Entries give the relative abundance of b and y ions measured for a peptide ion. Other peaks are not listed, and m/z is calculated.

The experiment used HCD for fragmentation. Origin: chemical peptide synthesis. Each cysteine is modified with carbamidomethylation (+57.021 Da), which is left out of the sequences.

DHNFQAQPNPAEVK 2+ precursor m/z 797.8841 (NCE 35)
147.113(15) y1
246.181(17) y2
253.093(100) b2
367.136(42) b3
375.224(7) y3
421.183(2) b7++
446.261(3) y4
514.204(19) b4
526.731(3) b9++
543.314(39) y5
575.257(2) b10++
610.776(1) b11++
642.263(14) b5
657.357(4) y6
675.297(1) b12++
713.300(15) b6
740.371(1) y13++
754.409(42) y7
841.359(24) b7
882.468(2) y8
938.411(1) b8
953.505(11) y9
1052.454(7) b9
1081.564(4) y10
1220.544(1) b11
1228.632(5) y11
1342.675(4) y12
1349.587(1) b12

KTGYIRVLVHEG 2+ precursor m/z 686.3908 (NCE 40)
205.082(10) y2
230.150(9) b2
342.141(100) y3
360.214(4) b6++
441.209(8) y4
450.235(7) b4
466.290(13) b8++
563.319(10) b5
584.353(8) b10++
719.420(27) b6
809.463(11) y7
818.488(22) b7
922.547(12) y8
931.572(37) b8
1030.641(33) b9
1142.632(26) y10
1243.679(29) y11

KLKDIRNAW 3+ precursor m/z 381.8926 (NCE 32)
205.097(100) y1
242.186(39) b2
276.134(12) y2
370.281(5) b3
377.750(17) b6++
434.772(37) b7++
451.746(17) y7++
470.290(41) b8++
508.288(7) y8++
546.278(41) y4
659.362(43) y5
774.389(66) y6
902.484(6) y7

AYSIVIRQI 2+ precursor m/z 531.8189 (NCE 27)
132.102(2) y1
235.108(35) b2
260.160(2) y2
314.711(3) y5++
322.140(24) b3
402.242(1) b7++
414.769(1) y7++
416.262(20) y3
435.224(5) b4
496.300(1) y8++
529.346(52) y4
534.292(3) b5
628.414(92) y5
741.498(27) y6
803.477(5) b7
828.530(100) y7
931.536(2) b8
991.594(1) y8

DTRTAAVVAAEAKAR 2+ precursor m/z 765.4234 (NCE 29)
175.119(3) y1
373.183(2) b3
445.288(4) y4
657.386(1) y13++
678.367(1) b14++
707.910(100) y14++
716.405(1) y7
815.473(1) y8
1056.616(1) y11
1085.559(2) b11
1157.664(2) y12
1355.728(1) b14

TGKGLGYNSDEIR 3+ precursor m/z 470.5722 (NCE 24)
159.076(4) b2
175.119(12) y1
229.142(1) b5++
257.653(2) b6++
266.640(2) y4++
287.171(4) b3
288.203(28) y2
310.156(9) y5++
339.184(6) b7++
344.193(3) b4
367.177(9) y6++
396.206(21) b8++
417.246(43) y3
439.722(8) b9++
448.709(2) y7++
457.277(19) b5
477.220(1) y8++
497.235(4) b10++
514.298(43) b6
532.273(63) y4
561.757(1) b11++
618.299(3) b12++
619.305(100) y5
626.320(5) y11++
654.831(12) y12++
677.362(54) b7
733.348(44) y6
791.405(12) b8
878.437(1) b9
896.411(1) y7
953.432(1) y8
993.464(1) b10
1123.538(1) y10

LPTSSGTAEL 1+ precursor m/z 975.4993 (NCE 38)
132.102(4) y1
211.144(100) b2
261.145(8) y2
312.192(48) b3
332.182(2) y3
399.224(25) b4
486.256(7) b5
543.277(7) b6
577.283(2) y6
644.325(5) b7
664.315(2) y7
715.362(5) b8
844.405(7) b9
862.415(8) y9

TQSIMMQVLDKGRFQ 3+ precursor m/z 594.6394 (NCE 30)
147.076(100) y1
230.114(59) b2
294.145(2) y2
317.146(6) b3
318.185(2) y5++
375.698(1) y6++
430.230(1) b4
432.240(2) y7++
450.246(2) y3
481.775(2) y8++
507.267(11) y4
545.804(5) y9++
611.324(15) y10++
635.362(14) y5
676.844(35) y11++
733.386(15) y12++
750.389(14) y6
863.473(15) y7
962.542(8) y8
1090.600(5) y9
1221.641(3) y10
1352.681(2) y11

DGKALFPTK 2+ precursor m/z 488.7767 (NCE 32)
147.113(33) y1
173.056(3) b2
248.160(21) y2
301.151(9) b3
316.674(1) b6++
345.213(100) y3
365.200(1) b7++
372.188(24) b4
402.753(13) y7++
415.724(1) b8++
431.263(25) y8++
485.272(17) b5
492.282(34) y4
605.366(22) y5
632.340(37) b6
676.403(64) y6
729.393(1) b7
804.498(3) y7
830.441(3) b8
861.519(2) y8

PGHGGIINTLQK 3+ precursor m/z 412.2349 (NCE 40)
146.574(3) b3++
147.113(47) y1
155.081(29) b2
175.085(8) b4++
203.595(7) b5++
275.171(24) y2
292.140(22) b3
349.162(12) b4
388.255(15) y3
406.183(100) b5
489.303(13) y4
519.267(55) b6
603.346(20) y5
632.352(6) b7